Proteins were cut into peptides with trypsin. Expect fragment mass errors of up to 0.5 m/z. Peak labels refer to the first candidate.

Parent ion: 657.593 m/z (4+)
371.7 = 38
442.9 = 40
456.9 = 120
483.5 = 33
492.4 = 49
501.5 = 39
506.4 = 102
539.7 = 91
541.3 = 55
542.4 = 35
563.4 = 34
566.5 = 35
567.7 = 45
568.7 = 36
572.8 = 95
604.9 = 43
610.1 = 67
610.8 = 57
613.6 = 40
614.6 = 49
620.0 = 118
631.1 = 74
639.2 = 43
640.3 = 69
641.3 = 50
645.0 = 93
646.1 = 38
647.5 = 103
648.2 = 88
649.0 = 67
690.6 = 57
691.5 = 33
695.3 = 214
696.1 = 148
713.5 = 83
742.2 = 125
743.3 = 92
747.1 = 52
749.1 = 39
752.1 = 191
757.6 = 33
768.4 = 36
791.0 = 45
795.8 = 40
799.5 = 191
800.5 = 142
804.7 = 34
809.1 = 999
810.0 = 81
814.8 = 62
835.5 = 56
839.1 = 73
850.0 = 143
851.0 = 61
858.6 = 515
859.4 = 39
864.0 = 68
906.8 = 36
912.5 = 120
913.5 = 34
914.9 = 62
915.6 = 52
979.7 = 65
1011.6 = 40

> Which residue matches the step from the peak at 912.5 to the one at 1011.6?
gap=99.1; residue=valine (V); residue mass=99.1

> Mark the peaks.
809.1 y14^2, 858.6 y15^2, 695.3 y12^2, 752.1 y13^2, 799.5 b7, 912.5 b8, 456.9 b8^2, 620.0 b11^2, 506.4 b9^2, 572.8 y15^3, 539.7 y14^3, 979.7 y17^2, 541.3 b5, 1011.6 b9, 913.5 b8 M+1

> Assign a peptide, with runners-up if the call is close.
KIEGLEELVNLEELYASHNGIEK (0.99)